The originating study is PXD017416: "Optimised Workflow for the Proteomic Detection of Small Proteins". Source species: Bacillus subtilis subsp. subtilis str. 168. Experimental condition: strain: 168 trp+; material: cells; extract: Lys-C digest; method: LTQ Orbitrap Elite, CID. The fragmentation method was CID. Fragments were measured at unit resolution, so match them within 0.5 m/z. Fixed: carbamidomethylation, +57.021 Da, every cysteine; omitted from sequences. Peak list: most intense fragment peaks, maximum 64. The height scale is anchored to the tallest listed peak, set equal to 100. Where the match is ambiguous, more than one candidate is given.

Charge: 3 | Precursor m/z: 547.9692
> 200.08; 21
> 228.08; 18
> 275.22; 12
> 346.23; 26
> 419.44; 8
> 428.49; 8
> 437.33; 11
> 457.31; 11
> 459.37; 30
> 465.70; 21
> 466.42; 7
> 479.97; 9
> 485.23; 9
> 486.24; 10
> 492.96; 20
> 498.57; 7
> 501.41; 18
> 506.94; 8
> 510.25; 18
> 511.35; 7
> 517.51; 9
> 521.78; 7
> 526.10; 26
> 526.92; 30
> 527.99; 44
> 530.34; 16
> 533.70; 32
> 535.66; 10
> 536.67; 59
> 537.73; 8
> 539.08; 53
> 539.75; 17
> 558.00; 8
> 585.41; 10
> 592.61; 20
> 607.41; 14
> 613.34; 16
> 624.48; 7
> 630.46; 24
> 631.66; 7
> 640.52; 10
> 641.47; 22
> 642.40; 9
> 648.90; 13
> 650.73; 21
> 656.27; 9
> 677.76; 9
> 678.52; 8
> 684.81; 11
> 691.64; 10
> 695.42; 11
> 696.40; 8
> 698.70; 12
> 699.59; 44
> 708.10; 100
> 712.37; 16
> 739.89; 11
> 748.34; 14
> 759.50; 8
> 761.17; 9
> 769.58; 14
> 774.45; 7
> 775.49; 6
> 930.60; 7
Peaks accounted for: y2 +QK = 275.22, y3 +A = 346.23, y4 +L = 459.37, y5 +K(+43.01) = 630.46, y6 +E = 759.50, y7 2+ +N = 437.33, y8 +G = 930.60, y8 2+ = 465.70, y9 2+ +A = 501.41, y10 2+ +L = 558.00, y11 2+ +V = 607.41, y13 2+ +NS = 708.10, b2 +NL = 228.08, b6 = 641.47, b7 +A = 712.37, b8 +G = 769.58, b10 2+ +NE = 506.94, b11 2+ +K(+43.01) = 592.61, b12 2+ +L = 648.90, b14 2+ +AQ = 748.34, b6-NH3 = 624.48, a2 = 200.08, b5-H2O or y14 3+ = 510.25, y5-NH3 or a6 = 613.34, y5 isotope = 631.66, b6 isotope = 642.40
Best candidate: NLNSVLAGNEK(+43.01)LAQK (0.90)
Formula: C69H120N22O24; Intensity explained: 45%; Bond coverage: 12 of 14; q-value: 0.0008; Protein's organism: Bacillus subtilis; Precursor neutral mass: 1640.886 Da